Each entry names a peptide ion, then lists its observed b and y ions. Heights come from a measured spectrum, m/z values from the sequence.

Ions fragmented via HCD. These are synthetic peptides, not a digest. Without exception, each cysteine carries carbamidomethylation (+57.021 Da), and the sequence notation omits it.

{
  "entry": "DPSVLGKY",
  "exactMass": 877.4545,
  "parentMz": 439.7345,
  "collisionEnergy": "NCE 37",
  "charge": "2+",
  "mz_values": [182.081, 213.087, 300.119, 310.176, 367.198, 382.221, 399.187, 480.282, 579.350, 666.382],
  "intensity_values": [43, 57, 58, 71, 100, 11, 4, 76, 17, 38],
  "ion": ["y1", "b2", "b3", "y2", "y3", "y7++", "b4", "y4", "y5", "y6"]
}

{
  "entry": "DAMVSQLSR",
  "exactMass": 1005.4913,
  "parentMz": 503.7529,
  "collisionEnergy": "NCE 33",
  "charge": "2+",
  "mz_values": [175.119, 187.071, 262.151, 318.112, 375.235, 417.180, 503.294, 590.326, 689.394, 820.435],
  "intensity_values": [10, 22, 6, 20, 6, 2, 24, 100, 61, 23],
  "ion": ["y1", "b2", "y2", "b3", "y3", "b4", "y4", "y5", "y6", "y7"]
}

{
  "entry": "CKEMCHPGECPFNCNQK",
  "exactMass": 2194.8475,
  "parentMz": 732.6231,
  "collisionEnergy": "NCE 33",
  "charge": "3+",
  "mz_values": [147.113, 275.171, 289.133, 389.214, 418.175, 423.656, 454.208, 534.224, 549.245, 565.215, 645.230, 663.288, 675.782, 709.247, 744.311, 767.291, 810.356, 824.327, 846.306, 889.847, 904.328, 907.409, 954.368, 1067.440, 1253.504, 1350.557],
  "intensity_values": [33, 9, 35, 7, 28, 5, 10, 5, 26, 21, 29, 29, 92, 10, 18, 10, 10, 30, 100, 24, 6, 97, 44, 24, 19, 36],
  "ion": ["y1", "y2", "b2", "y3", "b3", "b6++", "y7++", "y8++", "y4", "b9++", "b10++", "y5", "y11++", "b5", "y12++", "b12++", "y6", "y13++", "b6", "y14++", "b14++", "y7", "y15++", "y8", "y10", "y11"]
}

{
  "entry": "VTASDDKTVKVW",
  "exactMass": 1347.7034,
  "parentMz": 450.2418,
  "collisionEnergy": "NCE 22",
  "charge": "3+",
  "mz_values": [201.123, 205.097, 304.166, 432.261, 438.253, 474.219, 495.766, 523.280, 531.329, 539.282, 572.814, 574.801, 625.325, 632.377, 717.341, 818.389, 1045.552],
  "intensity_values": [17, 7, 4, 1, 10, 2, 2, 6, 1, 8, 1, 100, 95, 3, 1, 1, 2],
  "ion": ["b2", "y1", "y2", "y3", "y7++", "b5", "y8++", "b10++", "y4", "y9++", "b11++", "y10++", "y11++", "y5", "b7", "b8", "b10"]
}

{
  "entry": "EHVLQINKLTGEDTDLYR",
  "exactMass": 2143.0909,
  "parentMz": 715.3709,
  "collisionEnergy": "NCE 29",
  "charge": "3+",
  "mz_values": [175.119, 267.109, 366.177, 451.266, 479.261, 588.840, 607.320, 667.341, 712.854, 720.404, 769.396, 782.368, 833.426, 834.447, 889.968, 911.411, 939.502, 968.432, 1069.480, 1182.564],
  "intensity_values": [18, 91, 73, 18, 9, 9, 18, 27, 27, 27, 18, 18, 27, 18, 100, 9, 64, 64, 100, 45],
  "ion": ["y1", "b2", "b3", "y3", "b4", "b10++", "b5", "y5", "y12++", "b6", "y13++", "y6", "y14++", "b7", "y15++", "y7", "y16++", "y8", "y9", "y10"]
}